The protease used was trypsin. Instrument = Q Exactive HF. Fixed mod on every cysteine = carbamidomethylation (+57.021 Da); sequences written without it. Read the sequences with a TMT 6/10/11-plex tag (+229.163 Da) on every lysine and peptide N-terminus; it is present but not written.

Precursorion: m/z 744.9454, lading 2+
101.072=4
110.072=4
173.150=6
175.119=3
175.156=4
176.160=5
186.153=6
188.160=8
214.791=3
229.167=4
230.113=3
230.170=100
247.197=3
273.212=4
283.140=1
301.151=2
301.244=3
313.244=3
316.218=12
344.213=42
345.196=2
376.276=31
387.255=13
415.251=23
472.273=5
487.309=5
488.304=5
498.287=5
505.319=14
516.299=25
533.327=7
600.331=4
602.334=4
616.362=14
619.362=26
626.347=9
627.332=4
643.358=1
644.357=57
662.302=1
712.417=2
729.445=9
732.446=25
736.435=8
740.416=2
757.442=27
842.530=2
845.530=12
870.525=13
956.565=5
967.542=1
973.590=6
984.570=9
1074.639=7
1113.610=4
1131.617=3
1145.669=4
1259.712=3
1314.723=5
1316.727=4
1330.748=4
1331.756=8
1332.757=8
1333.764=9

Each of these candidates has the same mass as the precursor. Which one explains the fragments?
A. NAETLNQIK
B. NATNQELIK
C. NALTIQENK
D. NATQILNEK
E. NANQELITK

NATQILNEK, choice D.

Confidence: secure, 99%
Fragment assignments: imm Q at 101.072; int(TQ) at 230.113; tag ion at 230.170; int(ATQ-H2O) at 283.140; int(ATQ) at 301.151; a1+ at 316.218; b1+ at 344.213; y1+ at 376.276; a2+ at 387.255; b2+ at 415.251; y2-H2O+ at 487.309; a3+ at 488.304; b3-H2O+ at 498.287; y2+ at 505.319; b3+ at 516.299; y3-NH3+ at 602.334; a4+ at 616.362; y3+ at 619.362; b4-H2O+ at 626.347; b4-NH3+ at 627.332; b4+ at 644.357; a5+ at 729.445; y4+ at 732.446; parent-NH3++ at 736.435; b5-NH3+ at 740.416; b5+ at 757.442; a6+ at 842.530; y5+ at 845.530; b6+ at 870.525; y6-NH3+ at 956.565; b7-NH3+ at 967.542; y6+ at 973.590; b7+ at 984.570; y7+ at 1074.639; b8+ at 1113.610; y8+ at 1145.669